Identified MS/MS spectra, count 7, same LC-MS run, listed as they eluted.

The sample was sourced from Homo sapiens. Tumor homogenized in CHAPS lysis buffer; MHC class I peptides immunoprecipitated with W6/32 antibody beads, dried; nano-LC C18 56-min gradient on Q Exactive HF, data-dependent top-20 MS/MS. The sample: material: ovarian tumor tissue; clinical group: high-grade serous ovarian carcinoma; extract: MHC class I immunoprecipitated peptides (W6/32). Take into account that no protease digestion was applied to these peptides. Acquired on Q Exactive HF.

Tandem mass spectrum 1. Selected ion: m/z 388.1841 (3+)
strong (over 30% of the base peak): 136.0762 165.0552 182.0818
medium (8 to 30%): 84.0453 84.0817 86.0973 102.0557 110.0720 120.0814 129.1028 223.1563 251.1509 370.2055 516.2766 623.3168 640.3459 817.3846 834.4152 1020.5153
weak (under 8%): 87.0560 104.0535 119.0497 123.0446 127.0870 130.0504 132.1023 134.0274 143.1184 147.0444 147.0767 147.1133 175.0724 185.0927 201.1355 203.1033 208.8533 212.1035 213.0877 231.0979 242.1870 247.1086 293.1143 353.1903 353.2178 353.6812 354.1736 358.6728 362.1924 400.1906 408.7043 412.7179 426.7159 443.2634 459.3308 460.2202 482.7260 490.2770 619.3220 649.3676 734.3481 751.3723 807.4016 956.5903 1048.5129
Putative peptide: HLKEDQTEY
Reliability: near certain, 99%
Chemical formula: C50H75N13O19
Cleavages seen: 5 of 8
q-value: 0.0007
Assignments: 136.0762 -> imm. Y, 182.0818 -> y1, 110.0720 -> imm. H, 86.0973 -> imm. L/I, 84.0453 -> imm. E-H2O, 84.0817 -> imm. K-NH3, 834.4152 -> b7-H2O, 623.3168 -> b5, 251.1509 -> b2, 102.0557 -> imm. E, 223.1563 -> a2, 490.2770 -> b4-H2O, 751.3723 -> b6, 734.3481 -> b6-NH3, 213.0877 -> int(TE-H2O), 293.1143 -> y2-H2O, 231.0979 -> int(TE), 482.7260 -> b8-NH3²⁺, 426.7159 -> b7²⁺, 203.1033 -> int(TE-CO), 242.1870 -> int(LK)

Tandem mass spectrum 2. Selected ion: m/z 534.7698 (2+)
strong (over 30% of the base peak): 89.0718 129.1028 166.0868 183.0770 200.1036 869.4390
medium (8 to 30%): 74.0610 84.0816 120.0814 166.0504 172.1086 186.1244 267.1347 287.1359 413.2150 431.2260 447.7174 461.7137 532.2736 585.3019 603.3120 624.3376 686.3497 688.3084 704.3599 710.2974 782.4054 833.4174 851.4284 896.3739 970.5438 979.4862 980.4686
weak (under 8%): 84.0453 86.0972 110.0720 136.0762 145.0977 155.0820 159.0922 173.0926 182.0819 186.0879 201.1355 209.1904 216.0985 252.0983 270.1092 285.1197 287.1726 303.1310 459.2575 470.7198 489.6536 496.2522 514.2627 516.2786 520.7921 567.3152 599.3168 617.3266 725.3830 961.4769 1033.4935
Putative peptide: AQSGTGKTATF
Reliability: near certain, 99%
Chemical formula: C45H73N13O17
Cleavages seen: 7 of 10
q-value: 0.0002
Assignments: 200.1036 -> b2, 869.4390 -> y9, 183.0770 -> b2-NH3, 166.0868 -> y1, 851.4284 -> y9-H2O, 120.0814 -> imm. F, 624.3376 -> y6, 267.1347 -> y2, 782.4054 -> y8, 84.0816 -> imm. K-NH3, 979.4862 -> y10-H2O, 186.1244 -> int(GK), 980.4686 -> y10-NH3, 287.1359 -> b3, 74.0610 -> imm. T, 172.1086 -> a2, 145.0977 -> int(TA-CO), 173.0926 -> int(TA), 725.3830 -> y7, 567.3152 -> y5, 155.0820 -> int(TA-H2O), 287.1726 -> int(TGK), 216.0985 -> int(QS), 84.0453 -> imm. Q-NH3, 270.1092 -> b3-NH3, 303.1310 -> int(SGTG)

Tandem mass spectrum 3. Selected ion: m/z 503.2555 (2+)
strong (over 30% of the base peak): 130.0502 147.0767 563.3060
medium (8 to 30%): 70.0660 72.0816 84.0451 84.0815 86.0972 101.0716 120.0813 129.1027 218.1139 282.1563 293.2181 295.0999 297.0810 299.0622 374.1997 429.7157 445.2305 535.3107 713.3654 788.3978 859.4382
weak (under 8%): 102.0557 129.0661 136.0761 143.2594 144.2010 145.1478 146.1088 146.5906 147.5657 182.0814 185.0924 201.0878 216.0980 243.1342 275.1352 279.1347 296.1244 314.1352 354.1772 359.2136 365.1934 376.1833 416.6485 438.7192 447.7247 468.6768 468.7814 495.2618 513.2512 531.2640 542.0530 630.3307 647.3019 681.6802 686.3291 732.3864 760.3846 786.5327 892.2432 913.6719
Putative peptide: KMVGDVTGAQ
Reliability: near certain, 99%
Chemical formula: C41H72N12O15S
Cleavages seen: 6 of 9
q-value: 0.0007
Assignments: 147.0767 -> y1, 130.0502 -> y1-NH3, 72.0816 -> imm. V, 859.4382 -> b9, 84.0815 -> imm. K-NH3, 713.3654 -> b7-H2O, 218.1139 -> y2, 788.3978 -> b8, 84.0451 -> imm. Q-NH3, 101.0716 -> imm. Q, 129.0661 -> y1-H2O, 376.1833 -> y4, 647.3019 -> y7, 359.2136 -> b3, 531.2640 -> b5, 275.1352 -> y3, 513.2512 -> b5-H2O, 630.3307 -> b6, 201.0878 -> y2-NH3

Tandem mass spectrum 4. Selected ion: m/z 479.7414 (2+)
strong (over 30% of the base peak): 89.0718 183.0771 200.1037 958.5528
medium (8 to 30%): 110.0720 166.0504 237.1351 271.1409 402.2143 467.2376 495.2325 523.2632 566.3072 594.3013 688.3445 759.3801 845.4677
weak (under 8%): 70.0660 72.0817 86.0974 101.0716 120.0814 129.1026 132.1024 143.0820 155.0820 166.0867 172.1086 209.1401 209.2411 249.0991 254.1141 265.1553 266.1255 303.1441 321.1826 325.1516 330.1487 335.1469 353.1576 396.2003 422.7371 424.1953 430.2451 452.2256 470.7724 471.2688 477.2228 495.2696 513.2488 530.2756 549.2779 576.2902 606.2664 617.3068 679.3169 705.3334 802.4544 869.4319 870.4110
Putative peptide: AQAASQHVF
Reliability: near certain, 99%
Chemical formula: C42H63N13O13
Cleavages seen: 7 of 8
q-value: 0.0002
Assignments: 200.1037 -> b2, 183.0771 -> b2-NH3, 759.3801 -> y7, 402.2143 -> y3, 271.1409 -> b3, 688.3445 -> y6, 110.0720 -> imm. H, 72.0817 -> imm. V, 869.4319 -> y8-H2O, 353.1576 -> int(SQH), 424.1953 -> int(ASQH), 870.4110 -> y8-NH3, 452.2256 -> int(SQHV), 617.3068 -> y5, 172.1086 -> a2, 265.1553 -> y2, 166.0867 -> y1, 254.1141 -> b3-NH3, 120.0814 -> imm. F, 335.1469 -> int(SQH-H2O), 101.0716 -> imm. Q, 530.2756 -> y4, 513.2488 -> y4-NH3, 325.1516 -> b4-NH3

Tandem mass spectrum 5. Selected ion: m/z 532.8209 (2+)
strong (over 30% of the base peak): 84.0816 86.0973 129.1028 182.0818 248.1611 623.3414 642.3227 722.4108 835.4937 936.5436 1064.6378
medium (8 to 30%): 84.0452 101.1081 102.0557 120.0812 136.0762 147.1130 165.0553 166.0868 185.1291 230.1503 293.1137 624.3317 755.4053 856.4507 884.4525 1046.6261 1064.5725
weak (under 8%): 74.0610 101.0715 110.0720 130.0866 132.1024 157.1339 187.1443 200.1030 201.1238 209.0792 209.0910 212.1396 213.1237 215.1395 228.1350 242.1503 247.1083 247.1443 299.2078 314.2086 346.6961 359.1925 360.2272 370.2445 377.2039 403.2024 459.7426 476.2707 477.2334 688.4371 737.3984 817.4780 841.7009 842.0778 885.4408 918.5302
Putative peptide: KTIVFVETK
Reliability: near certain, 99%
Chemical formula: C50H85N11O14
Cleavages seen: 8 of 8
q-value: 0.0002
Assignments: 129.1028 -> y1-H2O, 84.0816 -> imm. K-NH3, 936.5436 -> y8, 86.0973 -> imm. L/I, 835.4937 -> y7, 1064.6378 -> precursor, 722.4108 -> y6, 623.3414 -> y5, 248.1611 -> y2, 120.0812 -> imm. F, 102.0557 -> imm. E, 147.1130 -> y1, 84.0452 -> imm. E-H2O, 230.1503 -> b2, 101.1081 -> a1, 213.1237 -> b2-NH3, 359.1925 -> y3-H2O, 377.2039 -> y3, 918.5302 -> b8, 314.2086 -> int(TIV), 74.0610 -> imm. T, 817.4780 -> b7, 476.2707 -> y4, 212.1396 -> b2-H2O, 477.2334 -> int(FVET), 130.0866 -> y1-NH3, 360.2272 -> int(IVF), 688.4371 -> b6

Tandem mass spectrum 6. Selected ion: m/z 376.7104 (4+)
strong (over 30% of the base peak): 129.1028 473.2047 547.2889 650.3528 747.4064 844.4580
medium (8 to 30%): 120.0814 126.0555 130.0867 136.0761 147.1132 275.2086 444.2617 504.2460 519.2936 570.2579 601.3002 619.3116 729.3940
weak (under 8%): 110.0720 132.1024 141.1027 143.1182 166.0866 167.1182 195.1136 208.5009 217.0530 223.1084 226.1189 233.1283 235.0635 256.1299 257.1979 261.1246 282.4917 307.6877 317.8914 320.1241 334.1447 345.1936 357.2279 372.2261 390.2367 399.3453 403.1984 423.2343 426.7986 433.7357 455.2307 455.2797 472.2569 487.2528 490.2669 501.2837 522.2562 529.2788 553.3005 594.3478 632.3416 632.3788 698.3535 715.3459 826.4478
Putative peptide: KVFDGIPPPYDKK
Reliability: near certain, 99%
Chemical formula: C72H110N16O19
Cleavages seen: 9 of 12
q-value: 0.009
Assignments: 747.4064 -> y6, 844.4580 -> y7, 650.3528 -> y5, 547.2889 -> b5, 473.2047 -> int(PPYD), 129.1028 -> y1-H2O, 275.2086 -> y2, 570.2579 -> int(PPPYD), 120.0814 -> imm. F, 729.3940 -> y6-H2O, 601.3002 -> int(PPYDK), 147.1132 -> y1, 504.2460 -> int(PYDK), 519.2936 -> a5, 130.0867 -> y1-NH3, 136.0761 -> imm. Y, 257.1979 -> y2-H2O, 195.1136 -> int(PP), 826.4478 -> y7-H2O, 472.2569 -> b4-H2O, 529.2788 -> b5-H2O, 490.2669 -> b4, 698.3535 -> int(PPPYDK), 167.1182 -> int(PP-CO), 320.1241 -> int(FDG), 632.3416 -> y5-H2O, 357.2279 -> b3-H2O, 233.1283 -> int(PY-CO), 553.3005 -> y4, 390.2367 -> y3, 372.2261 -> y3-H2O, 261.1246 -> int(PY), 455.2307 -> int(PPPY)

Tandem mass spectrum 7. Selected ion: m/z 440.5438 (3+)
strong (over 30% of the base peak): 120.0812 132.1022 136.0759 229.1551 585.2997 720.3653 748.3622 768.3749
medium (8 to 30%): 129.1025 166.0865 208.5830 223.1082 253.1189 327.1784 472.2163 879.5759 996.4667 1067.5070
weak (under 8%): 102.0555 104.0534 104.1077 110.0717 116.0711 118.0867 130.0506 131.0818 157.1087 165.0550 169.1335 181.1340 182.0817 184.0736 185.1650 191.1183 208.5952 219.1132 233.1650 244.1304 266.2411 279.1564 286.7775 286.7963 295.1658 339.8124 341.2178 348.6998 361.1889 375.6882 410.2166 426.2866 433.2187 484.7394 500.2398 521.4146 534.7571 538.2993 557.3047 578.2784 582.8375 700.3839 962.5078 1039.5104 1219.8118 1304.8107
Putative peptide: RQRPDDPMASF
Reliability: near certain, 99%
Chemical formula: C55H86N18O18S
Cleavages seen: 6 of 10
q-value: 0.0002
Assignments: 768.3749 -> b6, 120.0812 -> imm. F, 166.0865 -> y1, 1067.5070 -> b9, 996.4667 -> b8, 327.1784 -> b5²⁺, 253.1189 -> y2, 1039.5104 -> a9, 433.2187 -> b7²⁺, 104.0534 -> imm. M, 375.6882 -> b6-H2O²⁺